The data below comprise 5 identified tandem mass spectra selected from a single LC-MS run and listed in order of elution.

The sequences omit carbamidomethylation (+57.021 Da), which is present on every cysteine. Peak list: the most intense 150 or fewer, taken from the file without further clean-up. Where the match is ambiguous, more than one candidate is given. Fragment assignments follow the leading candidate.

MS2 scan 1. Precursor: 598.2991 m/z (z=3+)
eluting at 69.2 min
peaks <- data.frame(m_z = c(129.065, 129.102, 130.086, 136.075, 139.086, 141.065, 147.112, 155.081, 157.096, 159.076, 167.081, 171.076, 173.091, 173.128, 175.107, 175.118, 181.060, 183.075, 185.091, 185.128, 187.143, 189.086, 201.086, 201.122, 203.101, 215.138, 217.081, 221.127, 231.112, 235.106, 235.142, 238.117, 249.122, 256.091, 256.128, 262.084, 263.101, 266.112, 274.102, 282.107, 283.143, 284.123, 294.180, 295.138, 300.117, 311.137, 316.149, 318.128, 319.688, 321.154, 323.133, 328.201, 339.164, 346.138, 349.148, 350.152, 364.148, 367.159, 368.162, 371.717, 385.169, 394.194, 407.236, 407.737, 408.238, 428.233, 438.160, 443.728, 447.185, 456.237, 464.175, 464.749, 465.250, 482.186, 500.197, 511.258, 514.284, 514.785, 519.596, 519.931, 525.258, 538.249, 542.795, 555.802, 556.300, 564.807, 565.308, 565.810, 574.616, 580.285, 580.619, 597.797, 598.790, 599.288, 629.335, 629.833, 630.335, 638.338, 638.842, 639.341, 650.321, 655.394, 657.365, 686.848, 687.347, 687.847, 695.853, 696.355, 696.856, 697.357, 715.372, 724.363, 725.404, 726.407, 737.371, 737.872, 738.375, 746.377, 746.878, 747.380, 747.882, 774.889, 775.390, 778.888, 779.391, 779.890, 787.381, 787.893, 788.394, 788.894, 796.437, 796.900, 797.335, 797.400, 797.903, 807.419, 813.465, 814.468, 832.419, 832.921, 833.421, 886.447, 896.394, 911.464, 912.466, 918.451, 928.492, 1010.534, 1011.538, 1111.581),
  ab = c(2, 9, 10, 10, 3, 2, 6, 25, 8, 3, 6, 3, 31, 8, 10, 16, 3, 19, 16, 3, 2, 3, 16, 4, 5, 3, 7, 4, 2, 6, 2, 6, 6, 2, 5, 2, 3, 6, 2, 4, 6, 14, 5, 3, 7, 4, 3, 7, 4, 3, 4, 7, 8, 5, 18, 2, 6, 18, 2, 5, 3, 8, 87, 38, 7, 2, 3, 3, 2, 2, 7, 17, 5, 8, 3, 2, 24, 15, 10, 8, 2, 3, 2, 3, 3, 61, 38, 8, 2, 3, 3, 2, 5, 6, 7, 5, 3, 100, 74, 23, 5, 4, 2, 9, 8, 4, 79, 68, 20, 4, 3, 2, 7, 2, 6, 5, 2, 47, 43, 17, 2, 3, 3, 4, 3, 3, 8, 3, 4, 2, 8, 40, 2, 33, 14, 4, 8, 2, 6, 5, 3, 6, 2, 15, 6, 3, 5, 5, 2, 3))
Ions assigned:
175.118  y1 +R
655.394  y5
328.201  y5 2+
371.717  y6 2+ +S
813.465  y7 +A
407.236  y7 2+
928.492  y8 +D
464.749  y8 2+
514.284  y9 2+ +V
564.807  y10 2+ +T
638.338  y11 2+ +F
695.853  y12 2+ +D
746.377  y13 2+ +T
796.900  y14 2+ +T
832.419  y15 2+ +A
201.086  b2 +EA
428.233  y3-NH3
319.688  y5-NH3 2+
725.404  y6-NH3
796.437  y7-NH3
911.464  y8-NH3
456.237  y8-NH3 2+
1010.534  y9-NH3
1111.581  y10-NH3
555.802  y10-H2O 2+
629.335  y11-H2O 2+
686.848  y12-H2O 2+
737.371  y13-H2O 2+
787.893  y14-H2O 2+
183.075  b2-H2O
284.123  b3-H2O
385.169  b4-H2O
500.197  b5-H2O
173.091  a2
141.065  int AS-H2O
157.096  int SP-CO
159.076  int AS
167.081  int SP-H2O
173.128  int TV-CO
175.107  int TT-CO
185.091  int SP
189.086  int TD-CO
201.122  int TV
203.101  int TT
217.081  int TD
221.127  int FT-CO
231.112  int FT-H2O
235.106  int DF-CO
238.117  int ASP-H2O
249.122  int FT
256.091  int DAS-H2O
256.128  int ASP
263.101  int DF
274.102  int DAS
300.117  int TTD-H2O
316.149  int TVD
318.128  int TTD
346.138  int TDF-H2O
364.148  int TDF
407.737  y7 2+ isotope
408.238  y7 2+ 2nd isotope
465.250  y8 2+ isotope
514.785  y9 2+ isotope
556.300  y10-H2O 2+ isotope
565.308  y10 2+ isotope
565.810  y10 2+ 2nd isotope
629.833  y11-H2O 2+ isotope
630.335  y11-H2O 2+ 2nd isotope
638.842  y11 2+ isotope
639.341  y11 2+ 2nd isotope
687.347  y12-H2O 2+ isotope
687.847  y12-H2O 2+ 2nd isotope
696.355  y12 2+ isotope
696.856  y12 2+ 2nd isotope
697.357  y12 2+ 3rd isotope
726.407  y6-NH3 isotope
737.872  y13-H2O 2+ isotope
738.375  y13-H2O 2+ 2nd isotope
746.878  y13 2+ isotope
747.380  y13 2+ 2nd isotope
747.882  y13 2+ 3rd isotope
788.394  y14-H2O 2+ isotope
788.894  y14-H2O 2+ 2nd isotope
797.400  y14 2+ isotope
797.903  y14 2+ 2nd isotope
814.468  y7 isotope
832.921  y15 2+ isotope
833.421  y15 2+ 2nd isotope
912.466  y8-NH3 isotope
1011.538  y9-NH3 isotope
Top hit: EATTDFTVDASPLNRR (confident, 99%)
Mods: none
Molecular formula: C75H121N23O28
Intensity explained: 81%
Protein match: Filamin B (FLNB, A0A671XTP3)
Location: 1253-1268

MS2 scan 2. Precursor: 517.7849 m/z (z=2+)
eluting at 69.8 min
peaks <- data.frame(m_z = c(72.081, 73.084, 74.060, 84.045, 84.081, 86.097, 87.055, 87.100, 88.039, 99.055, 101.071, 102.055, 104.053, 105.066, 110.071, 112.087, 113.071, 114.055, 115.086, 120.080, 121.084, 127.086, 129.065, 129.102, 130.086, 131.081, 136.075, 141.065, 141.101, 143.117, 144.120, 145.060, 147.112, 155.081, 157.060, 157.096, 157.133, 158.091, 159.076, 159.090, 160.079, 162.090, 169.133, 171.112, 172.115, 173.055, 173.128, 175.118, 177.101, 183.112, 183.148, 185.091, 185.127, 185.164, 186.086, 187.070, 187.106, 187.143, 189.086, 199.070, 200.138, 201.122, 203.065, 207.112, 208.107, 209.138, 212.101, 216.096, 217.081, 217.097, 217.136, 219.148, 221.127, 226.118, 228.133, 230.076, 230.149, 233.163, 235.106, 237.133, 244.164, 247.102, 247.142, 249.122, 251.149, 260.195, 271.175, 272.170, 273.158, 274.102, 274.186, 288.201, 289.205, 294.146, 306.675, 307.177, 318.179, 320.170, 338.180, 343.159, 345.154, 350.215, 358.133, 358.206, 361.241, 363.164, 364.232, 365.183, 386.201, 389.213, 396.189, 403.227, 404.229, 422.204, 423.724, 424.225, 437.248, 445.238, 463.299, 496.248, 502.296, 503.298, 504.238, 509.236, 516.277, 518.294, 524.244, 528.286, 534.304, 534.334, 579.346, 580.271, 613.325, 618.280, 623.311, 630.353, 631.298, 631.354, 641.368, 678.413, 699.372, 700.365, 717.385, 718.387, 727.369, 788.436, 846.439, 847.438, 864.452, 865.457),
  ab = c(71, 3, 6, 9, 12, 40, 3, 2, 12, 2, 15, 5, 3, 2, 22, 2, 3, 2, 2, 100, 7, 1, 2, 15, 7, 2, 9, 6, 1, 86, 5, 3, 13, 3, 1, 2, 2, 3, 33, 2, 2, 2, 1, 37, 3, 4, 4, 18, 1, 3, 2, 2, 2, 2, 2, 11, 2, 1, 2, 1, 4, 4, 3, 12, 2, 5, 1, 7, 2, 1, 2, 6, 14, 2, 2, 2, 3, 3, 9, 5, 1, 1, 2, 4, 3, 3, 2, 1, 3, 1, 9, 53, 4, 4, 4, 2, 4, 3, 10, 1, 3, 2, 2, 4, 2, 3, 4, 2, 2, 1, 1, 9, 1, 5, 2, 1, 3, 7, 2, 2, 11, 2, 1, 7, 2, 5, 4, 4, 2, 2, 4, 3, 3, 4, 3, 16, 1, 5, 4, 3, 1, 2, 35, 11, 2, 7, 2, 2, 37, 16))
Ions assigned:
175.118  y1 +R
288.201  y2 +L
403.227  y3 +D
502.296  y4 +V
630.353  y5 +Q
717.385  y6 +S
864.452  y7 +F
171.112  b2 +AV
318.179  b3 +F
158.091  y1-NH3
271.175  y2-NH3
386.201  y3-NH3
613.325  y5-NH3
306.675  y5-H2O 2+
699.372  y6-H2O
700.365  y6-NH3
846.439  y7-H2O
423.724  y7-H2O 2+
143.117  a2
200.138  int QV-CO
207.112  int FS-CO
216.096  int SQ
217.097  int FS-H2O
219.148  int VF-CO
228.133  int QV
235.106  int FS
247.142  int VF
343.159  int QVD
345.154  int FSQ-H2O
363.164  int FSQ
72.081  imm V
84.045  imm Q-NH3
86.097  imm L/I
88.039  imm D
101.071  imm Q
112.087  imm R-NH3
120.080  imm F
73.084  imm V isotope
87.100  imm L/I isotope
121.084  imm F isotope
144.120  a2 isotope
172.115  b2 isotope
289.205  y2 isotope
307.177  y5-H2O 2+ isotope
404.229  y3 isotope
424.225  y7-H2O 2+ isotope
503.298  y4 isotope
631.354  y5 isotope
718.387  y6 isotope
847.438  y7-H2O isotope
865.457  y7 isotope
Top hit: AVFSQVDLR (confident, 99%)
Mods: none
Molecular formula: C46H75N13O14
Intensity explained: 64%
Protein match: Plectin b (LOC115567390, A0A671WSJ2)
Location: 1244-1252

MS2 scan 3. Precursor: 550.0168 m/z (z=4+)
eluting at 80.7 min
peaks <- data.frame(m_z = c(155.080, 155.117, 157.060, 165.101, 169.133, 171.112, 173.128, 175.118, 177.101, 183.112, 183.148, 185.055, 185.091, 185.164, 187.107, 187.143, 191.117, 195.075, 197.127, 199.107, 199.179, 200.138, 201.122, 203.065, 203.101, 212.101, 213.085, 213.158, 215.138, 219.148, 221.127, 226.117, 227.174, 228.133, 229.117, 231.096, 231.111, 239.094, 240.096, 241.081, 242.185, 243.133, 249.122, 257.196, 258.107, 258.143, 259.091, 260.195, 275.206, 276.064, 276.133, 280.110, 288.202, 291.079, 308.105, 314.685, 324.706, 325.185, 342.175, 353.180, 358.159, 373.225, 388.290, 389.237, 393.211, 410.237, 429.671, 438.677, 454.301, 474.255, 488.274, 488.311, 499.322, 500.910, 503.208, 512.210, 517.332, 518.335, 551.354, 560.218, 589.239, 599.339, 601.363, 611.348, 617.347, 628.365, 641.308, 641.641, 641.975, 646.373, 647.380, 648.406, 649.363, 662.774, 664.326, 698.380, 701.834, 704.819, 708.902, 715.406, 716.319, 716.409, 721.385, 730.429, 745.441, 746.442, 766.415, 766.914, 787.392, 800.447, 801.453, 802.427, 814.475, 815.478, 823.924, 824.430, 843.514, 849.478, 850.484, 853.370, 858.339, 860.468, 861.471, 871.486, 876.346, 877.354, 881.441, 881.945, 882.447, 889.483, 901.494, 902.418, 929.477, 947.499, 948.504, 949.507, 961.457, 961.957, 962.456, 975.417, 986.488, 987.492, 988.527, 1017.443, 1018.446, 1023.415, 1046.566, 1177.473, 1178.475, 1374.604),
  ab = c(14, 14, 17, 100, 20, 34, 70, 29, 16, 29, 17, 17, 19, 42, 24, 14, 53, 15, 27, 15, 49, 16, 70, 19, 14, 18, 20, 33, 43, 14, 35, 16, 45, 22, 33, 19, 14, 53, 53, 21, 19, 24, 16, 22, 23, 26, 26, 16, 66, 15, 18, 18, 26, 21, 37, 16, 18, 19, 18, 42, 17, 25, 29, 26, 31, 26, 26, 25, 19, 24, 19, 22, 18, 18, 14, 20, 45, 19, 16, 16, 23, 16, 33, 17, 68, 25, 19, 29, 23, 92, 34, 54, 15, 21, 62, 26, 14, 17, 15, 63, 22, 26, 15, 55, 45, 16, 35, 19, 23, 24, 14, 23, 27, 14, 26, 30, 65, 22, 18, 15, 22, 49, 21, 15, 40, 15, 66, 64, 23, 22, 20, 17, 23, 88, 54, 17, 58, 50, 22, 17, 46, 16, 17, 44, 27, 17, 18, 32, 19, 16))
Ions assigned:
275.206  y2 +KK
388.290  y3 +I
517.332  y4 +E
646.373  y5 +E
745.441  y6 +V
373.225  y6 2+
860.468  y7 +D
947.499  y8 +S
474.255  y8 2+
1046.566  y9 +V
708.902  y12 2+ +RIT
766.415  y13 2+ +D
823.924  y14 2+ +D
881.441  y15 2+ +D
961.457  y16 2+ +C
641.308  y16 3+
276.133  b3 +GAF
257.196  y2-H2O
499.322  y4-H2O
628.365  y5-H2O
314.685  y5-H2O 2+
358.159  int VEE
518.335  y4 isotope
641.641  y16 3+ isotope
641.975  y16 3+ 2nd isotope
647.380  y5 isotope
746.442  y6 isotope
766.914  y13 2+ isotope
824.430  y14 2+ isotope
861.471  y7 isotope
881.945  y15 2+ isotope
882.447  y15 2+ 2nd isotope
948.504  y8 isotope
949.507  y8 2nd isotope
961.957  y16 2+ isotope
962.456  y16 2+ 2nd isotope
Top hit: GAFCDDDRITVSDVEEIKK (confident, 99%)
Mods: only the fixed ones
Molecular formula: C92H149N25O35S
Intensity explained: 29%
Protein match: Inositol-1-monophosphatase (LOC115570187, A0A671WEN1)
Location: 141-159

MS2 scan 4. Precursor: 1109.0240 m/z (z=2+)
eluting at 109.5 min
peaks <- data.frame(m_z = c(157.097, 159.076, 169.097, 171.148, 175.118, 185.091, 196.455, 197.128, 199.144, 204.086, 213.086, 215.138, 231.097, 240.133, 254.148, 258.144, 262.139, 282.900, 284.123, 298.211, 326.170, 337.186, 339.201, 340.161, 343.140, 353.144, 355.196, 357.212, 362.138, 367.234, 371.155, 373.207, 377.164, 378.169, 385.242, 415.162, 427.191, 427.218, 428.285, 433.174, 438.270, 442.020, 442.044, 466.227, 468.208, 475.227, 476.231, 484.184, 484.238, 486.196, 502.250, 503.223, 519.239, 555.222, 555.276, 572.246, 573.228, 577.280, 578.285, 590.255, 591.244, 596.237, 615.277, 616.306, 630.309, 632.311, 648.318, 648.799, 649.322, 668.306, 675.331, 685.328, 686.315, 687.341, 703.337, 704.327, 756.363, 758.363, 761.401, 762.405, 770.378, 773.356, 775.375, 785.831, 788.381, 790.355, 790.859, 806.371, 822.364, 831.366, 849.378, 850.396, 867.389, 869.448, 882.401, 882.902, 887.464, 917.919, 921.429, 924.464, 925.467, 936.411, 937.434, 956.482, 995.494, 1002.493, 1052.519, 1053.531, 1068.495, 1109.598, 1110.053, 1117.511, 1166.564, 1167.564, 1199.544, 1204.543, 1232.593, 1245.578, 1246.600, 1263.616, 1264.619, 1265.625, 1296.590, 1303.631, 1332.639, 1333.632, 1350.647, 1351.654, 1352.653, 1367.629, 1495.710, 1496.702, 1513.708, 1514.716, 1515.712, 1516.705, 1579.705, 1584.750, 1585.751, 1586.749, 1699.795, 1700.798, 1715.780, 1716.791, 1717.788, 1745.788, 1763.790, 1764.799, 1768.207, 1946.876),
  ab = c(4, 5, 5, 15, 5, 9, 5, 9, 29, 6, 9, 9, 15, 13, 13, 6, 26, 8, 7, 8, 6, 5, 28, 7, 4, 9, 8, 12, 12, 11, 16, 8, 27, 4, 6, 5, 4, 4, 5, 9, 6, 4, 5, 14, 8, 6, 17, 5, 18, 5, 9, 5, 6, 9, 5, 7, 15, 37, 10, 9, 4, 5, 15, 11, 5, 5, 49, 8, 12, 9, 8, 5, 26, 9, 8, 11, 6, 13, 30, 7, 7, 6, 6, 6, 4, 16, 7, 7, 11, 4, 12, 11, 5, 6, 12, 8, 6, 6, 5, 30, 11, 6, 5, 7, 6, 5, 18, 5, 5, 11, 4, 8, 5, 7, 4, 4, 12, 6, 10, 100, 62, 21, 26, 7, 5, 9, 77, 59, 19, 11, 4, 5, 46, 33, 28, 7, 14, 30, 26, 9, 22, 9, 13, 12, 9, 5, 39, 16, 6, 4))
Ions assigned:
262.139  y2 +DK
377.164  y3 +D
476.231  y4 +V
577.280  y5 +T
648.318  y6 +A
761.401  y7 +L
924.464  y8 +Y
995.494  y9 +A
1052.519  y10 +G
1166.564  y11 +N
1263.616  y12 +P
632.311  y12 2+
1350.647  y13 +S
1513.708  y14 +Y
1584.750  y15 +A
1715.780  y16 +M
159.076  b2 +GT
373.207  b4 +IT
502.250  b5 +E
704.327  b7 +MA
867.389  b8 +Y
630.309  y6-H2O
1246.600  y12-NH3
1332.639  y13-H2O
1333.632  y13-NH3
1495.710  y14-H2O
254.148  b3-H2O
355.196  b4-H2O
484.238  b5-H2O
615.277  b6-H2O
686.315  b7-H2O
849.378  b8-H2O
936.411  b9-H2O
157.097  int SP-CO
185.091  int SP
197.128  int TI-H2O
213.086  int TE-H2O
215.138  int TI
231.097  int TE
340.161  int PNGA
362.138  int TEM
385.242  int LATV
433.174  int TEMA
503.223  int PNGAY
616.306  int PNGAYL
378.169  y3 isotope
578.285  y5 isotope
649.322  y6 isotope
762.405  y7 isotope
925.467  y8 isotope
1167.564  y11 isotope
1264.619  y12 isotope
1265.625  y12 2nd isotope
1351.654  y13 isotope
1352.653  y13 2nd isotope
1496.702  y14-H2O isotope
1514.716  y14 isotope
1515.712  y14 2nd isotope
1516.705  y14 3rd isotope
1585.751  y15 isotope
1586.749  y15 2nd isotope
1716.791  y16 isotope
1717.788  y16 2nd isotope
Top hit: GTITEMAYSPNGAYLATVDDK (confident, 99%)
Mods: none
Molecular formula: C96H149N23O35S
Intensity explained: 60%
Protein match: WD repeat domain 1 (WDR1, A0A671UEA4)
Location: 486-506

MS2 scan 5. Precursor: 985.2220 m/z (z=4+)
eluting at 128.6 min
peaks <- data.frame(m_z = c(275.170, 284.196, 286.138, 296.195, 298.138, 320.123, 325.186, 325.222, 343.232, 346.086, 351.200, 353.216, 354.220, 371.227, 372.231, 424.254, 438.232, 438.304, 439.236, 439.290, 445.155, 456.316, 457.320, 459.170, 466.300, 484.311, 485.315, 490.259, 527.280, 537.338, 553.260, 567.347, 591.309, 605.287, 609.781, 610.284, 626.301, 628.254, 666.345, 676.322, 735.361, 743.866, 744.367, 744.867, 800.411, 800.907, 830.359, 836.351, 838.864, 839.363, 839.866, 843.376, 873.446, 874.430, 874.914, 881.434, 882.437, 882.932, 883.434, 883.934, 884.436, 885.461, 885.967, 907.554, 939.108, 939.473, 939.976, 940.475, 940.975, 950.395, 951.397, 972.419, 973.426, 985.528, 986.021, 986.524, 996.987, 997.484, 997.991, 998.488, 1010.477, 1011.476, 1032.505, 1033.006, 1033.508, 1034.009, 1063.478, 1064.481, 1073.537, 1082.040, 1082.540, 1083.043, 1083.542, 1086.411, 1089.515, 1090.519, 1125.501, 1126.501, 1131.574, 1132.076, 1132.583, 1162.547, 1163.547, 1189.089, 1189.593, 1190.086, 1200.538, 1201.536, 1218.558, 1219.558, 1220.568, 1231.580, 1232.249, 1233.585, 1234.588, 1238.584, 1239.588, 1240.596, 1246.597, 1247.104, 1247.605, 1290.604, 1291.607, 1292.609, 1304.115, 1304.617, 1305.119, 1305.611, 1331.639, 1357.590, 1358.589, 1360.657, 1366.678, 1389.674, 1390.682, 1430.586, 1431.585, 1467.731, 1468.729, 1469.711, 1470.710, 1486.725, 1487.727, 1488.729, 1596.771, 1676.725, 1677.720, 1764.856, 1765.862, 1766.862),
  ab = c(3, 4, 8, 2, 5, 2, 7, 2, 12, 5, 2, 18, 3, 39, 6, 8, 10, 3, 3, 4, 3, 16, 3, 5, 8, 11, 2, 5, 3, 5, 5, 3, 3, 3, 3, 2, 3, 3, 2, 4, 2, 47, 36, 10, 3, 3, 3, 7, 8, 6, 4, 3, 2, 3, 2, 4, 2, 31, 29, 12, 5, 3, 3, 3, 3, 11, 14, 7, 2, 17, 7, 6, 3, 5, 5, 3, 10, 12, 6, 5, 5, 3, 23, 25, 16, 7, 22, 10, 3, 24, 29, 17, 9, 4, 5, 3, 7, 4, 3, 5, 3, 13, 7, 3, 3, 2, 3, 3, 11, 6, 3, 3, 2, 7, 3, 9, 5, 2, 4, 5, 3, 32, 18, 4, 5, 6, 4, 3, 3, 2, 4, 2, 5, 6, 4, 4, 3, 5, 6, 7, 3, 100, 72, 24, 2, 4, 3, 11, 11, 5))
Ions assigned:
351.200  y3 +GFK
438.232  y4 +S
553.260  y5 +D
666.345  y6 +I
881.434  y8 +SQ
1010.477  y9 +E
1125.501  y10 +D
1238.584  y11 +L
1366.678  y12 +K
1467.731  y13 +T
1596.771  y14 +E
1764.856  y16 +PA
882.932  y16 2+
939.473  y17 2+ +L
996.987  y18 2+ +D
1032.505  y19 2+ +A
1082.040  y20 2+ +V
1131.574  y21 2+ +V
1189.089  y22 2+ +D
1246.597  y23 2+ +D
1304.115  y24 2+ +D
1360.657  y25 2+ +L
591.309  b5
873.446  b8 +PAN
1089.515  b10 +SE
1218.558  b11 +E
609.781  b11 2+
1331.639  b12 +L
1676.725  b15 +DDD
838.864  b15 2+
1200.538  b11-H2O
830.359  b15-NH3 2+
1162.547  b22-H2O 2+
286.138  int VAD
298.138  int PAE
325.222  int TKL-H2O
343.232  int TKL
346.086  int DDD
445.155  int DDDV
459.170  int LDDD
527.280  int PAETK
628.254  int PANSEE
439.236  y4 isotope
610.284  b11 2+ isotope
839.363  b15 2+ isotope
839.866  b15 2+ 2nd isotope
882.437  y8 isotope
883.434  y16 2+ isotope
883.934  y16 2+ 2nd isotope
884.436  y16 2+ 3rd isotope
939.976  y17 2+ isotope
940.475  y17 2+ 2nd isotope
940.975  y17 2+ 3rd isotope
997.484  y18 2+ isotope
997.991  y18 2+ 2nd isotope
998.488  y18 2+ 3rd isotope
1011.476  y9 isotope
1033.006  y19 2+ isotope
1033.508  y19 2+ 2nd isotope
1034.009  y19 2+ 3rd isotope
1082.540  y20 2+ isotope
1083.043  y20 2+ 2nd isotope
1083.542  y20 2+ 3rd isotope
1090.519  b10 isotope
1126.501  y10 isotope
1132.076  y21 2+ isotope
1132.583  y21 2+ 2nd isotope
1189.593  y22 2+ isotope
1190.086  y22 2+ 2nd isotope
1201.536  b11-H2O isotope
1219.558  b11 isotope
1220.568  b11 2nd isotope
1239.588  y11 isotope
1240.596  y11 2nd isotope
1247.104  y23 2+ isotope
1247.605  y23 2+ 2nd isotope
1304.617  y24 2+ isotope
1305.119  y24 2+ 2nd isotope
1305.611  y24 2+ 3rd isotope
1468.729  y13 isotope
1677.720  b15 isotope
1765.862  y16 isotope
1766.862  y16 2nd isotope
Top hit: VFSEKPANSEELDDDVVADLPAETKLDESQIDSGFK (confident, 99%)
Mods: none
Molecular formula: C170H265N41O66
Intensity explained: 46%
Probable co-eluting peptide: ISLGLPVGAVINCADNTGAK (2+), giving y3 275.170, b4 371.227, b5 484.311, y5 490.259, y6 605.287, y7 676.322, y8 836.351, b10 907.554, y9 950.395, y10 1063.478, y12 1233.585, y13 1290.604, y14 1389.674, y15 1486.725

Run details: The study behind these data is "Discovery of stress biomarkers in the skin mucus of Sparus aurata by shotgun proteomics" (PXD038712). The sample analysed here came from Sparus aurata. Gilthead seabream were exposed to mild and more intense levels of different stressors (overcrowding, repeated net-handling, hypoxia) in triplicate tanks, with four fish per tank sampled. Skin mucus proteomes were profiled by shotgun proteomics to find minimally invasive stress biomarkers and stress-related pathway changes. Enzymatic digestion was performed using trypsin. MS instrument: Q Exactive.